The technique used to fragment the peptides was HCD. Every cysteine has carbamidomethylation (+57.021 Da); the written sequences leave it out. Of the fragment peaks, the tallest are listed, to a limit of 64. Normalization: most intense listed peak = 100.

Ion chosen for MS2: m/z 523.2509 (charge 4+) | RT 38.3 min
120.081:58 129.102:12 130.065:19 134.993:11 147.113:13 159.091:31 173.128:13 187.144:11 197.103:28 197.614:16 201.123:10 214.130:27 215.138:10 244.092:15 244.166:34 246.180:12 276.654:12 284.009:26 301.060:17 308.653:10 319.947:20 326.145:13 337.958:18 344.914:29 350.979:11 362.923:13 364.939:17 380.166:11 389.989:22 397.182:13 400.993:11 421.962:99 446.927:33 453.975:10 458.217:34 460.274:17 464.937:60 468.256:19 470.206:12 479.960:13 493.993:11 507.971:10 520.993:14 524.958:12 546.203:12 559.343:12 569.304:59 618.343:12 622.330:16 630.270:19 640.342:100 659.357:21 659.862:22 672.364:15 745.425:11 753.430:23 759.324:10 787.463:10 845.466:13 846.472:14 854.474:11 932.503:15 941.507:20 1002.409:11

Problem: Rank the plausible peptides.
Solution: GRPM[Oxidation]WDNEFSTIATSHPK
How sure: 99%

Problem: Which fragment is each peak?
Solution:
147.113 y1
244.166 y2
468.256 y4
569.304 y5
640.342 y6
753.430 y7
854.474 y8
941.507 y9
214.130 b2
458.217 b4
759.324 b6
380.166 b6++
1002.409 b8
129.102 y1-H2O
622.330 y6-H2O
197.103 b2-NH3
326.145 TSH internal
397.182 ATSH internal
546.203 PM[Oxidation]WD internal
120.081 Imm-F
159.091 Imm-W

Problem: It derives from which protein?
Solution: NADPH oxidase 1 (NOX1, Q9Y5S8), residues 506 to 523.

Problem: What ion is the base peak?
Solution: Identity of m/z 640.342: y6 - the last 6 residues (ATSHPK), charge 1+.